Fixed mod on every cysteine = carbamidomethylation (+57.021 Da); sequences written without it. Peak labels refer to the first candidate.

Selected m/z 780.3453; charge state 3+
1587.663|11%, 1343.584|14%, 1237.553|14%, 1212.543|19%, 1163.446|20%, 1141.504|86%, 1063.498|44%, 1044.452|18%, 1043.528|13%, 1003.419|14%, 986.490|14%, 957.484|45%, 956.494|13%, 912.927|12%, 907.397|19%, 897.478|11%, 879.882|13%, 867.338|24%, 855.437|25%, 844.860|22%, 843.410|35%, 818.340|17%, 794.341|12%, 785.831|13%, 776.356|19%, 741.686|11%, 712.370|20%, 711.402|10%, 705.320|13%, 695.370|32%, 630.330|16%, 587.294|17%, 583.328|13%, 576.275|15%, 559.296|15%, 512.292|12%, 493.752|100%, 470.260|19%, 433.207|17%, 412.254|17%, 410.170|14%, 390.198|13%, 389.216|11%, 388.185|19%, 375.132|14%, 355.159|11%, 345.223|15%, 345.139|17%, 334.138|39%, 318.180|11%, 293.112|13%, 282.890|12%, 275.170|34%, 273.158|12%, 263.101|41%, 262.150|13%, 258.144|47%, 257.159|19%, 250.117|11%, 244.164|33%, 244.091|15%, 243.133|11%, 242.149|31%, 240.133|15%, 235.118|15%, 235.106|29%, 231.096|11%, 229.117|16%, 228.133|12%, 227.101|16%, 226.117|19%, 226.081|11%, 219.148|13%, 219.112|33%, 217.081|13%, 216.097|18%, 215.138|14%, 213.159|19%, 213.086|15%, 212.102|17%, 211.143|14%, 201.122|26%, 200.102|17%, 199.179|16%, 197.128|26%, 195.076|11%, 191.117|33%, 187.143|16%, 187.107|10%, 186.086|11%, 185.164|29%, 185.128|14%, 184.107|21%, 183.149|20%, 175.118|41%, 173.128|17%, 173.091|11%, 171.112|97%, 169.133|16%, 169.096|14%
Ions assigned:
b2	171.112
y2-H2O	257.159
y2-NH3	258.144
y2	275.170
b3	318.180
int. AFD	334.138
y3	390.198
int. FDF	410.170
b4	433.207
y4	576.275
y5	705.320
y6	776.356
y13++	794.341
y14++	844.860
y7	907.397
y8	1044.452
y9	1141.504
y10	1212.543
y11	1343.584
y13	1587.663
Best candidate: VAFDFATN(deam)EMAPHMAEWDQK
Estimated confidence: strong, 85%
Competing matches: VAFDFATNEMAPHMAEWDQK picked at isotope +1, very weak, 10%
PTMs: deamidation on N8
Elemental formula: C104H147N25O33S2
Calculated mass: 2338.0035 Da
Precursor error: +4.5 ppm
Explained intensity: 26%
Backbone bonds with an ion: 15 of 19
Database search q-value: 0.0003
From protein: Isobutyryl-CoA dehydrogenase, mitochondrial (ACAD8, A0A671WP00)
Protein positions: 54-73
Order not shown by the fragments: V1-A2, F5-A6, N8-E9, Q19-K20

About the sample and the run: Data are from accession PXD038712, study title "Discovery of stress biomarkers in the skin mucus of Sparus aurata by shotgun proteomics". The biological source of the sample is Sparus aurata. Experimental condition: material: skin mucus; treatment: hypoxia. Cleaved with trypsin. The spectra were recorded on Q Exactive.